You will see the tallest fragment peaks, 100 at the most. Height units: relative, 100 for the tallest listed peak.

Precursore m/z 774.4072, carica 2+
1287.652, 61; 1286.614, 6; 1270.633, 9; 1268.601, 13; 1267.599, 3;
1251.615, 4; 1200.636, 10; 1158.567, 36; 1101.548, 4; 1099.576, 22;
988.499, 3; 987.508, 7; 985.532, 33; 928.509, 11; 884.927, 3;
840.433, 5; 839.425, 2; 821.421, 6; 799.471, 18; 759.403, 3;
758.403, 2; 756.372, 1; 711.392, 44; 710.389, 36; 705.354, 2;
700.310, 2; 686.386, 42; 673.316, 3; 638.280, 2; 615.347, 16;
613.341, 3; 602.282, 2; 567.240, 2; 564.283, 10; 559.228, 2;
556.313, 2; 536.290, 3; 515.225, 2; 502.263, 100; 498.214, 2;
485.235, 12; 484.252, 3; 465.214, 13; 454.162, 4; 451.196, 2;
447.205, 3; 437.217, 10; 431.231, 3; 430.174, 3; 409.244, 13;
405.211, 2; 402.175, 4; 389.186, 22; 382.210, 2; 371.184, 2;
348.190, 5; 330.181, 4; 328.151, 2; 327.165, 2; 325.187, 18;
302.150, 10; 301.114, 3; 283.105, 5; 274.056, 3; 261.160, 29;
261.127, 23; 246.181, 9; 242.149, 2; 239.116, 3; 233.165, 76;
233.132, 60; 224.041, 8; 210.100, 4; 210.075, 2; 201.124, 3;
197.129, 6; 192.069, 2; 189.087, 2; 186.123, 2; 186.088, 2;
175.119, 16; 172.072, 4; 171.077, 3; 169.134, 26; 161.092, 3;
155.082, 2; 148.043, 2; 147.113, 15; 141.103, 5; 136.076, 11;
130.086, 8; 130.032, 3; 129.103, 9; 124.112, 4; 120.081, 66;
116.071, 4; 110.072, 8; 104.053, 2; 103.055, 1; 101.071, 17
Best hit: unidentified

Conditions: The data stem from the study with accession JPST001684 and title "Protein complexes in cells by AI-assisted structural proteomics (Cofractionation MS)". The sample originates from Bacillus subtilis subsp. subtilis str. 168. Recorded for this sample: strain: 168. The sample was digested using trypsin. Note that the instrument was Q Exactive.